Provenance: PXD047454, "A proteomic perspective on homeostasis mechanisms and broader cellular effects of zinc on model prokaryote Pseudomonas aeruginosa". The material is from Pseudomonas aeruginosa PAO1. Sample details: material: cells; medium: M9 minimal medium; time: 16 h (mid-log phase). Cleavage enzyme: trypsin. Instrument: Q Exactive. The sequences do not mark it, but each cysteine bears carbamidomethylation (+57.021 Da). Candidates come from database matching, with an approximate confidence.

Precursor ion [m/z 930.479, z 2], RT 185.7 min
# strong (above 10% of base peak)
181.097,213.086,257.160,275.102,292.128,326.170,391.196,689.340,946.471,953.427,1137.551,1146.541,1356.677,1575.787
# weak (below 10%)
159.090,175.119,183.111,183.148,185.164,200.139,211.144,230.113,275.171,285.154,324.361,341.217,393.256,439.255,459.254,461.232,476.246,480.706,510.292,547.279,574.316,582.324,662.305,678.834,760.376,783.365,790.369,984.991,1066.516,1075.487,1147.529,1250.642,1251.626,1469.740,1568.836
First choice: YQVLPIAEWADLGEGAK, very high
Calculated monoisotopic mass: 1858.9465 Da
Share of listed intensity explained: 63%
Species: Pseudomonas aeruginosa
Peak assignments: 275.17: y3, 461.23: y5, 574.32: y6, 689.34: y7, 760.38: y8, 946.47: y9, 1075.49: y10, 1146.54: y11, 1356.68: y13, 678.83: y13^2, 1469.74: y14, 1568.84: y15, 292.13: b2, 391.20: b3, 200.14: y2-18, 257.16: y3-18, 275.10: b2-17, 183.15: int LP-28, 211.14: int LP, 341.22: int QVL, 159.09: W immonium
Looks chimeric with: GGGIPDLIAIYQDASGNAK, charge 2, m/z 930.48; its peaks: 285.15: b4, 476.25: y5, 547.28: y6, 662.31: y7, 790.37: y8, 953.43: y9, 1066.52: y10, 1137.55: y11, 1575.79: y15